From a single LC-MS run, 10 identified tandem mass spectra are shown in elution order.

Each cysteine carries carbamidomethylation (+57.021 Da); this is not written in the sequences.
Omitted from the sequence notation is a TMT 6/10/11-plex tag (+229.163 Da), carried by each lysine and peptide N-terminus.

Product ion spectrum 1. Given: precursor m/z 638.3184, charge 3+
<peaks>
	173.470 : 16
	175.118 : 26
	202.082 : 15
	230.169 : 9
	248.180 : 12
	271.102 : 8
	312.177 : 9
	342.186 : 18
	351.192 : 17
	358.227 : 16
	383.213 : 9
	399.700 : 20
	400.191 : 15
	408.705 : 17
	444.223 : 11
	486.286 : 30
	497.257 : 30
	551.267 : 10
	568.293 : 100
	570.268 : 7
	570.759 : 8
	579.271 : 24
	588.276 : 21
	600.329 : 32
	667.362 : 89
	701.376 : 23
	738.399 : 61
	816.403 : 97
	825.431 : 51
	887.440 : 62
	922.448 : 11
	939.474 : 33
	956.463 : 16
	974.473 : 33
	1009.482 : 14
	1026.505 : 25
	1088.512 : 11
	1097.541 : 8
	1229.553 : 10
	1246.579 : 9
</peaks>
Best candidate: QQNTDASNSAVANAHR (prob. 0.99)
Theoretical neutral mass: 1911.9350 Da
Explained peaks: 175.118 y1, 202.082 SN internal, 230.169 whole tag, 312.177 y2, 358.227 b1, 383.213 y3, 486.286 b2, 497.257 y4, 551.267 y5-NH3, 568.293 y5, 600.329 b3, 667.362 y6, 701.376 b4, 738.399 y7, 816.403 b5, 825.431 y8, 887.440 b6, 922.448 y9-NH3, 939.474 y9, 956.463 b7-H2O, 974.473 b7, 1009.482 y10-NH3, 1026.505 y10, 1088.512 b8, 1097.541 y11, 1229.553 b10-NH3, 1246.579 b10

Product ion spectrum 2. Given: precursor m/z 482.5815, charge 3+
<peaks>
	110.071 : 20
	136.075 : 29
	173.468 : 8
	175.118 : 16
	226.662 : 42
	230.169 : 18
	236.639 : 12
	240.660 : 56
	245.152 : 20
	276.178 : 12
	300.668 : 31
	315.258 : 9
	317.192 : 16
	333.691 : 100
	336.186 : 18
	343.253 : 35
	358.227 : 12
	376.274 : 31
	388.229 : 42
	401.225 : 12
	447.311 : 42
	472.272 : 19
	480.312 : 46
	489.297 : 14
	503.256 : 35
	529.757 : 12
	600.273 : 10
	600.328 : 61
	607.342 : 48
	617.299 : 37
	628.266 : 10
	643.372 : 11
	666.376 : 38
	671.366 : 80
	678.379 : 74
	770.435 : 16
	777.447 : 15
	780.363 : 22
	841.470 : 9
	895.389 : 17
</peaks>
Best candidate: LHADYNDAAAR (prob. 0.99)
Theoretical neutral mass: 1444.7262 Da
Explained peaks: 110.071 imm. H, 136.075 imm. Y, 175.118 y1, 230.169 whole tag, 240.660 b2++, 276.178 b3++, 315.258 a1, 317.192 y3, 333.691 b4++, 343.253 b1, 388.229 y4, 480.312 b2, 503.256 y5, 529.757 b7++, 600.273 y6-NH3, 617.299 y6, 666.376 b4, 780.363 y7, 895.389 y8

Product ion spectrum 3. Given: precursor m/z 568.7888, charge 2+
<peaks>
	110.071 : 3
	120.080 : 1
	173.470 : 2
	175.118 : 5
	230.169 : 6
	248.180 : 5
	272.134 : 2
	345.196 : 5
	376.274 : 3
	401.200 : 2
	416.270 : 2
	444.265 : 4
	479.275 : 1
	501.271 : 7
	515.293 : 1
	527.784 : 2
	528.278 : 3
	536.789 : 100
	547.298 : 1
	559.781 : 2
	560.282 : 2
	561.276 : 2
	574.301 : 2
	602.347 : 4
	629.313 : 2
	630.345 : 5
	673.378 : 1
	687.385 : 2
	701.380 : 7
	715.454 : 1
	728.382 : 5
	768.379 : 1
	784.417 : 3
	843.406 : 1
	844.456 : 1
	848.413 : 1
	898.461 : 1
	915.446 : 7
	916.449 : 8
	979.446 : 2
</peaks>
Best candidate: DVWAM(+15.99)NR (prob. 0.99)
Theoretical neutral mass: 1135.5647 Da
Explained peaks: 175.118 y1, 230.169 whole tag, 272.134 y2-NH3, 345.196 b1, 416.270 a2, 444.265 b2, 536.789 p-CH4SO++, 559.781 p-H2O++, 560.282 p-H2O++ 13C, 602.347 a3, 629.313 y5-CH4SO, 630.345 b3, 701.380 b4, 728.382 y6-CH4SO, 784.417 b5-CH4SO, 848.413 b5, 898.461 b6-CH4SO

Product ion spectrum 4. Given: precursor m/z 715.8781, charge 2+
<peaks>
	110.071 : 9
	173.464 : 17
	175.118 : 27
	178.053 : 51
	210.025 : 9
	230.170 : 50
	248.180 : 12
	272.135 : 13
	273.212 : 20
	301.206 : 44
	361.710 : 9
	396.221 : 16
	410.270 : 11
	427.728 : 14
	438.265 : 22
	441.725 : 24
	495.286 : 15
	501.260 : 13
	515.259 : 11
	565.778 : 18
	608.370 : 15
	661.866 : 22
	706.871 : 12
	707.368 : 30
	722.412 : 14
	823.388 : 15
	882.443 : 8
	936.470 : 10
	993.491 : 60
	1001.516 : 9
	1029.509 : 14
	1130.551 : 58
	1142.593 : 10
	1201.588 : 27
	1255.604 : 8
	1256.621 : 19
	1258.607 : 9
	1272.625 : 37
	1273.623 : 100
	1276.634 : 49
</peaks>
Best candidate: AHGINCFINR (prob. 0.99)
Theoretical neutral mass: 1429.7451 Da
Explained peaks: 110.071 imm. H, 175.118 y1, 230.170 whole tag, 272.135 y2-NH3, 273.212 a1, 301.206 b1, 361.710 b5++, 410.270 a2, 438.265 b2, 441.725 b6++, 495.286 b3, 515.259 b7++, 565.778 y9++, 608.370 b4, 706.871 p-H2O++, 707.368 p-NH3++, 722.412 b5, 823.388 y6, 882.443 b6, 936.470 y7, 993.491 y8, 1001.516 a7, 1029.509 b7, 1130.551 y9, 1142.593 b8

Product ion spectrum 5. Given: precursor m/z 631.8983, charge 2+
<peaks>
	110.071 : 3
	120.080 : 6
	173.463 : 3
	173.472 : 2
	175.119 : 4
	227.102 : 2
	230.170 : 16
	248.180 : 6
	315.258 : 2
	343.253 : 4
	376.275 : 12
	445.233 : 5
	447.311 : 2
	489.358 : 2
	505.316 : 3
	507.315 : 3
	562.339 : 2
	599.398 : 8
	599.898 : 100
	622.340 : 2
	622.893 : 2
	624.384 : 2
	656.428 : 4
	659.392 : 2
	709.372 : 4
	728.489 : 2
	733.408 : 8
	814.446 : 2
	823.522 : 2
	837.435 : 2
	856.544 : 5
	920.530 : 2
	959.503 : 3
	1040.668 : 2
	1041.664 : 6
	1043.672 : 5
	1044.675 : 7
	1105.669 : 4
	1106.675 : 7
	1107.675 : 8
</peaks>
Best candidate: LGAGM(+15.99)VIK (prob. 0.90)
Theoretical neutral mass: 1261.7834 Da
Explained peaks: 230.170 whole tag, 315.258 a1, 343.253 b1, 376.275 y1, 489.358 y2, 599.898 p-CH4SO++, 622.893 p-H2O++, 728.489 y5-CH4SO, 823.522 b7-CH4SO, 856.544 y7-CH4SO, 920.530 y7

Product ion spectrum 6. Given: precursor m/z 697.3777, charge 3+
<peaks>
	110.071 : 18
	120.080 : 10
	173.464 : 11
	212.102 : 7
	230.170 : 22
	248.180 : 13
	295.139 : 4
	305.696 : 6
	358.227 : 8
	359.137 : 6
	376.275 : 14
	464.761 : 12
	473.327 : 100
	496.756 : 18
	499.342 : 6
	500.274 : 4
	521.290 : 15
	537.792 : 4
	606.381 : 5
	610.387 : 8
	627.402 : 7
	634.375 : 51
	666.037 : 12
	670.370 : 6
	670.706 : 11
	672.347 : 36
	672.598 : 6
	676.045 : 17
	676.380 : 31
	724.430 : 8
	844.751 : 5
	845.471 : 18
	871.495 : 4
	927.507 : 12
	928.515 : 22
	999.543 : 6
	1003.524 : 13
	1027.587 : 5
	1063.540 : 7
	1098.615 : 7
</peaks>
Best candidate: QYLPNM(+15.99)AVGFNHPK (prob. 0.99)
Theoretical neutral mass: 2089.1185 Da
Explained peaks: 110.071 imm. H, 120.080 imm. F, 212.102 PN internal, 230.170 whole tag, 305.696 y3++, 358.227 b1, 359.137 PNM(+15.99) internal, 376.275 y1, 464.761 y6++, 473.327 y2, 521.290 b2, 606.381 a3, 610.387 y3, 634.375 b3, 676.045 p-CH4SO+++, 676.380 p-CH4SO+++ 13C, 724.430 y4, 845.471 b5, 871.495 y5, 928.515 y6, 999.543 b7-CH4SO, 1027.587 y7, 1063.540 b7, 1098.615 y8

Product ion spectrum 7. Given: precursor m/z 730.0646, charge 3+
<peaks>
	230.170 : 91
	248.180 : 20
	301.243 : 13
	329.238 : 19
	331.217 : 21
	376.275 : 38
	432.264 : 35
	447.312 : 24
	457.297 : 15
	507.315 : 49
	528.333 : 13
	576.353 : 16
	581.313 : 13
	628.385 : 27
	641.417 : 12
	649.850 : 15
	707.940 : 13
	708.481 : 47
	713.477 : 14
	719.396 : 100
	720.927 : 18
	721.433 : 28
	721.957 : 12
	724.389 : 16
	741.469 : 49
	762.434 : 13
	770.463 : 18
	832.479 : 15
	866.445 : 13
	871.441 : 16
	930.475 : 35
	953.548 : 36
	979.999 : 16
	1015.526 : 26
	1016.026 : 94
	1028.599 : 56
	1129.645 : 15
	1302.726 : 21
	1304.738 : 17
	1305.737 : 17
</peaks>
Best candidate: VQALEQERDQWEAK (prob. 0.99)
Theoretical neutral mass: 2187.1690 Da
Explained peaks: 230.170 whole tag, 301.243 a1, 329.238 b1, 376.275 y1, 447.312 y2, 457.297 b2, 528.333 b3, 576.353 y3, 581.313 y7++, 641.417 b4, 649.850 b9++, 724.389 p-NH3+++, 762.434 y4, 770.463 b5, 866.445 y12++, 871.441 b12++, 930.475 y13++
Likely interfering peptide: TTPVIPDMK [z=2] - 432.264 b2, 507.315 y2, 628.385 b4, 719.396 y4, 741.469 b5, 832.479 y5, 953.548 b7, 1028.599 y7, 1129.645 y8

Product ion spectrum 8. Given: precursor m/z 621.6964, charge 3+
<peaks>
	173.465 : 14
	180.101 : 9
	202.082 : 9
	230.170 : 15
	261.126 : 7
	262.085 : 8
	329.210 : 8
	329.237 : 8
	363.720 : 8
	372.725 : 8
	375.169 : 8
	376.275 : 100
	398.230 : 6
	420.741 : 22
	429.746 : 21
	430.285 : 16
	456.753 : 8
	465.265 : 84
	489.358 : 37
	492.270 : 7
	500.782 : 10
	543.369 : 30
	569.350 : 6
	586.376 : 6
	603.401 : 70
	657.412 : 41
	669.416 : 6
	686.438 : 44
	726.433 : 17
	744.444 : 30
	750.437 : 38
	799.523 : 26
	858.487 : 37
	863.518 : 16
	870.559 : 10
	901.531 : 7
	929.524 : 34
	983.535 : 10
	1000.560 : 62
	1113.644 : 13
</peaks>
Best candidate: VTLNSNAALM(+15.99)NIK (prob. 0.99)
Theoretical neutral mass: 1862.0701 Da
Explained peaks: 202.082 NS internal, 230.170 whole tag, 261.126 LM(+15.99) internal, 262.085 M(+15.99)N internal, 329.237 b1, 375.169 LM(+15.99)N internal, 376.275 y1, 430.285 b2, 489.358 y2, 543.369 b3, 586.376 y3-NH3, 603.401 y3, 657.412 b4, 686.438 y4-CH4SO, 726.433 b5-H2O, 744.444 b5, 750.437 y4, 799.523 y5-CH4SO, 858.487 b6, 863.518 y5, 870.559 y6-CH4SO, 901.531 a7, 929.524 b7, 983.535 b8-NH3, 1000.560 b8, 1113.644 b9

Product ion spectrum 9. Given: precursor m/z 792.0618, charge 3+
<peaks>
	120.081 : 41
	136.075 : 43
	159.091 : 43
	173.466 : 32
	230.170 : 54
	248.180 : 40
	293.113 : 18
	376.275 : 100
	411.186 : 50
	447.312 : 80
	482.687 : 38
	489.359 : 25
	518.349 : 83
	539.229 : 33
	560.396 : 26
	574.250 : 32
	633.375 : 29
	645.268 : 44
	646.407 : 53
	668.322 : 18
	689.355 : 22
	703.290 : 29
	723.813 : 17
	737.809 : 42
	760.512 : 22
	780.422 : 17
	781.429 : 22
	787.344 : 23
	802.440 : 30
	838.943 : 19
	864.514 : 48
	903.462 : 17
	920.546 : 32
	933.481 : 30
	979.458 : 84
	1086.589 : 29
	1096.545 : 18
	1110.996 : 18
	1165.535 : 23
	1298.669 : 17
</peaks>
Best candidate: MVSETSDWLYGDGADAAK (prob. 0.90)
Theoretical neutral mass: 2373.1564 Da
Explained peaks: 136.075 imm. Y, 159.091 imm. W, 230.170 whole tag, 376.275 y1, 447.312 y2, 518.349 y3, 633.375 y4, 689.355 y11-H2O++, 933.481 y8, 979.458 b7, 1096.545 y9, 1165.535 b8

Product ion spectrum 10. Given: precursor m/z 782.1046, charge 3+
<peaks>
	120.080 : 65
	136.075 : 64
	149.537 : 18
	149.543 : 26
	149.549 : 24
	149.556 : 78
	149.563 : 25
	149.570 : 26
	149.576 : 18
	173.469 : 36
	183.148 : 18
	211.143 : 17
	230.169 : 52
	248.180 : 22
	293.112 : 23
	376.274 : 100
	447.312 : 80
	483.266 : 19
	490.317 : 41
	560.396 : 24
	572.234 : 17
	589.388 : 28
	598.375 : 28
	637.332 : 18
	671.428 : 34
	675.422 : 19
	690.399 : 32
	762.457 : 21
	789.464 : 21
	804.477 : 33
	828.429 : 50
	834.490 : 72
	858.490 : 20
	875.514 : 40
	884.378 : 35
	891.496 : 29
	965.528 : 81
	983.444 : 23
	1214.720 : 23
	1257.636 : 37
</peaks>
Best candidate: VLGTAYMYELVANTVNK (prob. 0.99)
Theoretical neutral mass: 2343.2914 Da
Explained peaks: 136.075 imm. Y, 230.169 whole tag, 293.112 YE internal, 376.274 y1, 490.317 y2, 589.388 y3, 671.428 b5, 804.477 y5, 828.429 y12-H2O++, 834.490 b6, 858.490 y6-NH3, 875.514 y6, 965.528 b7, 1257.636 b9

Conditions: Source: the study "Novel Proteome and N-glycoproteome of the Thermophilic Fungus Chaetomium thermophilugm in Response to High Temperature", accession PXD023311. The sample was taken from Thermochaetoides thermophila. The study asks how the thermophilic fungus Chaetomium thermophilum adapts to high temperature. Mycelia grown for 3 days at the minimum, optimum and maximum growth temperatures (30, 50 and 55 °C) were compared by TMT-labelled quantitative proteomics and HILIC-enriched N-glycoproteomics. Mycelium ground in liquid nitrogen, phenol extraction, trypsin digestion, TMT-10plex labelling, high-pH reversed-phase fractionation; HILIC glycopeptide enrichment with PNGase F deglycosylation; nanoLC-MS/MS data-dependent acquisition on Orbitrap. Conditions of this sample: strain: CGMCC 3.17990; material: mycelium; medium: CCM medium; time: 3 days growth; temperature: 30, 50 and 55 °C mixed in one TMT set; fraction: 9. The peptides come from proteins digested with trypsin. Data were collected with HCD fragmentation on Q Exactive Plus.